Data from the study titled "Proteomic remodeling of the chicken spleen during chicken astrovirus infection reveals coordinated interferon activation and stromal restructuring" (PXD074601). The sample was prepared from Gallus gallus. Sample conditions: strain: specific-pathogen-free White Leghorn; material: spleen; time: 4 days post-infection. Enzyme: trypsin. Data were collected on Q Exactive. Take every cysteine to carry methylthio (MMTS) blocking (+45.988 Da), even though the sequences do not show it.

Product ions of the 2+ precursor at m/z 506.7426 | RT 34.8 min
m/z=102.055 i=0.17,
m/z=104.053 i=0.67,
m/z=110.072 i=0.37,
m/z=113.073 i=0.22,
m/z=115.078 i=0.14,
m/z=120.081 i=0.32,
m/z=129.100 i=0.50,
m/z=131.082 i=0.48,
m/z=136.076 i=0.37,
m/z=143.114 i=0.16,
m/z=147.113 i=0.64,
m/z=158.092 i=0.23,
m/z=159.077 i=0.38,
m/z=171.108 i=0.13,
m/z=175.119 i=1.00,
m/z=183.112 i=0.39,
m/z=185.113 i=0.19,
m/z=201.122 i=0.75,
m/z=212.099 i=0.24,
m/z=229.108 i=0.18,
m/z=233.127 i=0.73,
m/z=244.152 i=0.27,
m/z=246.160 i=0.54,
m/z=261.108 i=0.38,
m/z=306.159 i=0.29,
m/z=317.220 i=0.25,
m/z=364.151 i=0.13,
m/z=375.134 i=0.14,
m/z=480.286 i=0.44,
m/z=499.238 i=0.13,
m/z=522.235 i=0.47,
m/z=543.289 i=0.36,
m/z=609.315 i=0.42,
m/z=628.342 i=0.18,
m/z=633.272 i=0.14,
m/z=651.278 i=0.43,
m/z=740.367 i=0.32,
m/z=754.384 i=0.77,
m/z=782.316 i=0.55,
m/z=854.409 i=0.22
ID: ASNMEYAVK
Estimated confidence: almost certain, 99%
Chemical formula: C43H69N11O15S
Calculated mass: 1011.4695 Da
Mass error: +1.1 ppm
Backbone bonds with an ion: 5 of 8
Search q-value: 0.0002
Precursor neutral mass: 1011.471 Da
Residues the ladder does not order: A1-S2, M4-E5, A7-V8
Matched peaks: 102.06 is Imm-E; 104.05 is Imm-M; 131.08 is a2; 136.08 is Imm-Y; 147.11 is y1; 159.08 is b2; 317.22 is y3; 364.15 is internal EYA; 375.13 is internal NME; 480.29 is y4; 740.37 is y6; 854.41 is y7